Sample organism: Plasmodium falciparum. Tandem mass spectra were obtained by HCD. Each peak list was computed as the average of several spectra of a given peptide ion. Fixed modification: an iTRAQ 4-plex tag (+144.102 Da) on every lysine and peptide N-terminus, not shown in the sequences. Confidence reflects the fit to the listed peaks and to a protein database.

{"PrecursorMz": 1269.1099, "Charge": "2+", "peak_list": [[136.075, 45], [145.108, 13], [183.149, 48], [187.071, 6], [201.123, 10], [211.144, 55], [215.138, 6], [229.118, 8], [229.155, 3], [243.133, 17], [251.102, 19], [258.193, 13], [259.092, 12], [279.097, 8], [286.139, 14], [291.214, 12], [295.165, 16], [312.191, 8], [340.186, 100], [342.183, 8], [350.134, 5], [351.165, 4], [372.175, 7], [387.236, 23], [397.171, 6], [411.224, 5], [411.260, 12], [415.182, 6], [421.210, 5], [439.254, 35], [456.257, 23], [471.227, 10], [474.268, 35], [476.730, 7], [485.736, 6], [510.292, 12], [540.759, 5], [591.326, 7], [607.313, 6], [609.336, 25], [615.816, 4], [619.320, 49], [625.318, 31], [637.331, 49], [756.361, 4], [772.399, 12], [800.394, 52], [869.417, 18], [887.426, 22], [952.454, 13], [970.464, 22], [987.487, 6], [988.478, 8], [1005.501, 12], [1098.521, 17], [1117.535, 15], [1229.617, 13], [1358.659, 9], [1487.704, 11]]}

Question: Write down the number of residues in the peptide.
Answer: It has 20 residues.

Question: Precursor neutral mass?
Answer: The expression (m/z − 1.00728) × 2 evaluates to 2536.205 Da.

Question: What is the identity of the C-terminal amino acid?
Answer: L/I, that is, leucine or isoleucine.

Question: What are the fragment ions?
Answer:
* 295.165 = y2 +YL
* 258.193 = b1 +I
* 387.236 = b2 +E
* 474.268 = b3 +S
* 637.331 = b4 +Y
* 800.394 = b5 +Y
* 887.426 = b6 +S
* 988.478 = b7 +T
* 1229.617 = b9 +QI
* 1358.659 = b10 +E
* 1487.704 = b11 +E
* 456.257 = b3-H2O
* 619.320 = b4-H2O
* 869.417 = b6-H2O
* 970.464 = b7-H2O
* 1098.521 = b8-H2O
* 609.336 = a4
* 772.399 = a5
* 183.149 = internal PL-CO
* 187.071 = internal AD
* 201.123 = internal EV-CO
* 211.144 = internal PL
* 215.138 = internal IE-CO
* 229.118 = internal EV
* 243.133 = internal IE
* 251.102 = internal SY
* 259.092 = internal EE
* 279.097 = internal DY
* 286.139 = internal VAD
* 340.186 = internal PLE
* 342.183 = internal MPL
* 350.134 = internal ADY
* 372.175 = internal IEE
* 415.182 = internal EVAD
* 439.254 = internal PLEV
* 471.227 = internal EMPL
* 510.292 = internal PLEVA
* 625.318 = internal PLEVAD
* 136.075 = immonium Y
* 145.108 = intact tag

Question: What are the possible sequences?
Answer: IESYYSTQIEEMPLEVADYL, secure, 99%